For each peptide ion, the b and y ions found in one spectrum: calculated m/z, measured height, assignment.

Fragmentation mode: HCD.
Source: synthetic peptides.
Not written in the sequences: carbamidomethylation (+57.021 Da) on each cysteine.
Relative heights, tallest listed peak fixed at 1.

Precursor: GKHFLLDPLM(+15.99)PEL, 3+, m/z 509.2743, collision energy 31
132.102:0.27 [y1]
186.124:0.02 [b2]
292.171:0.02 [b5 2+]
323.183:0.02 [b3]
348.713:0.03 [b6 2+]
358.197:0.30 [y3]
406.227:0.17 [b7 2+]
454.753:0.24 [b8 2+]
470.251:0.04 [b4]
511.295:0.94 [b9 2+]
583.335:0.07 [b5]
584.813:1.00 [b10 2+]
633.339:0.03 [b11 2+]
696.419:0.10 [b6]
697.860:0.03 [b12 2+]
811.446:0.20 [b7]
908.499:0.03 [b8]
1021.583:0.10 [b9]
1168.618:0.04 [b10]

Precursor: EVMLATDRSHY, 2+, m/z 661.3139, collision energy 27
182.081:0.04 [y1]
229.118:0.56 [b2]
319.140:0.07 [y2]
360.159:0.39 [b3]
389.678:0.01 [y6 2+]
406.172:0.03 [y3]
425.196:0.06 [y7 2+]
473.243:0.09 [b4]
481.738:0.17 [y8 2+]
544.280:0.03 [b5]
547.258:0.59 [y9 2+]
562.273:0.18 [y4]
570.777:0.23 [b10 2+]
596.793:0.10 [y10 2+]
677.300:0.13 [y5]
760.355:0.03 [b7]
778.348:0.53 [y6]
849.385:1.00 [y7]
916.456:0.02 [b8]
962.469:0.55 [y8]
1003.488:0.09 [b9]
1093.510:0.47 [y9]
1140.547:0.03 [b10]

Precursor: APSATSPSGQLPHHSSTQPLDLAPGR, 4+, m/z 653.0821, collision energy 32
165.100:0.04 [y3 2+]
169.097:0.11 [b2]
175.119:0.05 [y1]
232.140:0.02 [y2]
256.129:0.09 [b3]
327.166:0.08 [b4]
329.193:0.36 [y3]
400.230:0.33 [y4]
419.743:0.31 [y8 2+]
428.214:0.05 [b5]
513.314:0.45 [y5]
515.246:0.06 [b6]
548.597:0.03 [b17 3+]
591.283:0.07 [b18 3+]
623.634:0.02 [b19 3+]
628.341:1.00 [y6]
684.836:0.02 [b14 2+]
699.027:0.02 [y20 3+]
699.331:0.03 [b8]
699.671:0.02 [b21 3+]
728.352:0.03 [b15 2+]
741.425:0.17 [y7]
756.352:0.01 [b9]
771.868:0.03 [b16 2+]
806.913:0.02 [y15 2+]
822.392:0.07 [b17 2+]
838.478:0.42 [y8]
884.411:0.06 [b10]
886.422:0.38 [b18 2+]
927.484:0.01 [y17 2+]
955.995:0.01 [y18 2+]
997.495:0.03 [b11]
999.511:0.02 [y19 2+]
1048.038:0.02 [y20 2+]
1049.003:0.04 [b21 2+]

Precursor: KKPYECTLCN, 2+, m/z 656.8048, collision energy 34
133.061:0.36 [y1]
257.197:0.36 [b2]
293.091:1.00 [y2]
354.250:0.03 [b3]
403.697:0.02 [b6 2+]
406.175:0.06 [y3]
454.221:0.10 [b7 2+]
507.223:0.02 [y4]
510.763:0.09 [b8 2+]
517.313:0.08 [b4]
590.778:0.11 [b9 2+]
646.356:0.13 [b5]
667.254:0.03 [y5]
806.387:0.10 [b6]
907.434:0.18 [b7]
1020.518:0.43 [b8]
1056.412:0.11 [y8]
1180.549:0.09 [b9]
1184.507:0.03 [y9]

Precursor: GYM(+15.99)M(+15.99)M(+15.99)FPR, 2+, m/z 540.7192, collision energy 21
175.119:0.05 [y1]
221.092:0.10 [b2]
272.172:0.34 [y2]
368.127:0.10 [b3]
419.240:0.11 [y3]
430.677:1.00 [y6 2+]
512.208:0.14 [y7 2+]
515.163:0.04 [b4]
566.276:0.08 [y4]
662.198:0.05 [b5]
713.311:0.25 [y5]
809.267:0.13 [b6]
860.346:0.22 [y6]
906.319:0.02 [b7]

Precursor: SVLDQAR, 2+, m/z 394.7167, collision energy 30
175.119:0.14 [y1]
187.108:0.20 [b2]
246.156:0.03 [y2]
301.666:0.02 [y5 2+]
374.215:0.35 [y3]
489.242:0.37 [y4]
602.326:1.00 [y5]
701.394:0.01 [y6]

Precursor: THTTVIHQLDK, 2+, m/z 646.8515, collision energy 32
147.113:0.09 [y1]
239.114:1.00 [b2]
262.140:0.11 [y2]
340.162:0.13 [b3]
375.224:0.07 [y3]
441.209:0.02 [b4]
459.743:0.06 [b8 2+]
503.282:0.08 [y4]
540.278:0.03 [b5]
573.799:0.05 [b10 2+]
596.328:0.12 [y10 2+]
640.341:0.18 [y5]
653.362:0.05 [b6]
753.425:0.15 [y6]
790.421:0.03 [b7]
852.494:0.08 [y7]
918.479:0.02 [b8]
953.541:0.23 [y8]
1054.589:0.53 [y9]
1146.590:0.02 [b10]

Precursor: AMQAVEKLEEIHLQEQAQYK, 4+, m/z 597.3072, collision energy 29
147.113:0.12 [y1]
203.085:0.27 [b2]
310.176:0.17 [y2]
331.143:0.17 [b3]
402.181:0.04 [b4]
438.235:0.04 [y3]
504.261:0.04 [y8 2+]
509.272:0.10 [y4]
572.791:0.19 [y9 2+]
586.312:0.10 [y14 3+]
629.333:0.42 [y10 2+]
637.330:0.12 [y5]
662.349:0.25 [y16 3+]
686.029:1.00 [y17 3+]
693.854:0.15 [y11 2+]
728.715:0.90 [y18 3+]
758.387:0.19 [b7]
766.373:0.19 [y6]
772.395:0.27 [y19 3+]
814.918:0.33 [y13 2+]
878.965:0.19 [y14 2+]
894.432:0.19 [y7]
943.486:0.23 [y15 2+]
993.021:0.10 [y16 2+]
1007.516:0.23 [y8]
1028.539:0.06 [y17 2+]
1144.575:0.08 [y9]

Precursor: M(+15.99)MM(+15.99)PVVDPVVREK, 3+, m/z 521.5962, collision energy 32
147.113:0.09 [y1]
279.083:0.30 [b2]
364.227:1.00 [y6 2+]
421.740:0.10 [y7 2+]
426.119:0.36 [b3]
432.257:0.06 [y3]
471.274:0.03 [y8 2+]
520.809:0.03 [y9 2+]
523.171:0.02 [b4]
531.325:0.44 [y4]
569.335:0.41 [y10 2+]
622.240:0.23 [b5]
630.393:0.23 [y5]
642.853:0.12 [y11 2+]
721.308:0.05 [b6]
727.446:0.93 [y6]
836.335:0.07 [b7]
842.473:0.24 [y7]
941.541:0.16 [y8]
1040.610:0.03 [y9]
1137.663:0.03 [y10]

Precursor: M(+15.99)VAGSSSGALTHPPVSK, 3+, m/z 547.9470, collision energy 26
147.113:0.03 [y1]
234.145:0.05 [y2]
247.111:0.26 [b2]
318.148:0.17 [b3]
332.692:0.01 [y6 2+]
383.216:0.02 [y7 2+]
430.266:0.02 [y4]
439.758:0.01 [y8 2+]
503.788:0.04 [y10 2+]
527.319:0.24 [y5]
547.304:0.24 [y11 2+]
590.820:0.10 [y12 2+]
634.336:0.10 [y13 2+]
662.846:0.46 [y14 2+]
664.378:0.04 [y6]
698.365:1.00 [y15 2+]
747.899:0.08 [y16 2+]
764.324:0.01 [b9]
765.425:0.06 [y7]
878.509:0.04 [y8]
1006.568:0.03 [y10]
1093.600:0.02 [y11]

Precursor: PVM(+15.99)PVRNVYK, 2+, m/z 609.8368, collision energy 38
147.113:0.64 [y1]
197.128:0.77 [b2]
310.176:0.22 [y2]
344.164:0.26 [b3]
405.718:0.06 [b7 2+]
438.259:0.06 [y7 2+]
455.252:0.06 [b8 2+]
511.776:0.09 [y8 2+]
810.429:0.08 [b7]
875.510:1.00 [y7]
1022.545:0.14 [y8]

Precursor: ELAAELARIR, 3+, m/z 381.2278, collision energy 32
175.119:0.12 [y1]
243.134:0.02 [b2]
258.174:0.02 [y4 2+]
288.203:0.04 [y2]
314.716:0.19 [y5 2+]
379.238:0.26 [y6 2+]
414.756:0.62 [y7 2+]
450.275:1.00 [y8 2+]
506.817:0.05 [y9 2+]
515.341:0.03 [y4]
628.425:0.02 [y5]
757.468:0.01 [y6]